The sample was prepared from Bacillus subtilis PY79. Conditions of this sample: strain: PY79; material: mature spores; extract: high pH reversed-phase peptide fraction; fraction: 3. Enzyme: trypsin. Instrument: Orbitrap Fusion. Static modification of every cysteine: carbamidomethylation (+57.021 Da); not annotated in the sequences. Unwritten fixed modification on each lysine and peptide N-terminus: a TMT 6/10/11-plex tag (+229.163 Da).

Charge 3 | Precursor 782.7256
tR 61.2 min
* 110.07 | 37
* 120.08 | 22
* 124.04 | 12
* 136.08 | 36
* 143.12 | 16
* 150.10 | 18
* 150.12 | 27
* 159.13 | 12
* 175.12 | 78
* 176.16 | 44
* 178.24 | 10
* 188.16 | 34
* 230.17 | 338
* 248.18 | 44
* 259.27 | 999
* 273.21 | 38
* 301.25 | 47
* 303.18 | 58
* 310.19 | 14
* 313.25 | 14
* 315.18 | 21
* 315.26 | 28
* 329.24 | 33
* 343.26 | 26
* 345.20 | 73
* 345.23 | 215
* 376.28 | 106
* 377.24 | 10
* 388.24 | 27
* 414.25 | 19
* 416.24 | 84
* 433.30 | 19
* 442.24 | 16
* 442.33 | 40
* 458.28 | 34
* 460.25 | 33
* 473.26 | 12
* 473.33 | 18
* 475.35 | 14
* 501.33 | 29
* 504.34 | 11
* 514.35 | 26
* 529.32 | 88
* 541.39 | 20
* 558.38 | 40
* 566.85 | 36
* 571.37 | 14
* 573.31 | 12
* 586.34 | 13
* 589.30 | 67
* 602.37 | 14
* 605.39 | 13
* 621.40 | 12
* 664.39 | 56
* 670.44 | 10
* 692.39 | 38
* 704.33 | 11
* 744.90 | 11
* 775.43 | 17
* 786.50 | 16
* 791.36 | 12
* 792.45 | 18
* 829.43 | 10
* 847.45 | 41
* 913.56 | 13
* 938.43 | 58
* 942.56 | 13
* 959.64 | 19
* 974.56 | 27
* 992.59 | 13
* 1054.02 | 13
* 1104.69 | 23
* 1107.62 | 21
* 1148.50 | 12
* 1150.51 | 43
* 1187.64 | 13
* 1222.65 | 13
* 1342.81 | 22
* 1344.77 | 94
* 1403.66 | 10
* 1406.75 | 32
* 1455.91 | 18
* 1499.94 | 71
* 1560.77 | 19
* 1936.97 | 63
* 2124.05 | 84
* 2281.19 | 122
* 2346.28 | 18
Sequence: DAIYM[Oxidation]KPDFSDEDGIR, probability 99%
Mods: oxidation on M5
Chemical formula: C97[13C]8H162N22[15N]2O34S
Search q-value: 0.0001
Protein match: Uncharacterized ABC transporter ATP-binding protein YkpA (ykpA, O31716)
Position in protein: 100-115
Order not shown by the fragments: M5-K6, P7-D8, G14-I15
Identified fragments: 120.08 = immonium F, 136.08 = immonium Y, 175.12 = y1, 230.17 = whole tag, 345.20 = b1, 345.23 = y3, 388.24 = a2, 416.24 = b2, 442.24 = y4-18, 460.25 = y4, 501.33 = a3, 529.32 = b3, 589.30 = y5, 664.39 = a4, 692.39 = b4, 704.33 = y6, 775.43 = b5-64, 791.36 = y7, 938.43 = y8, 1150.51 = y10, 1344.77 = b8-64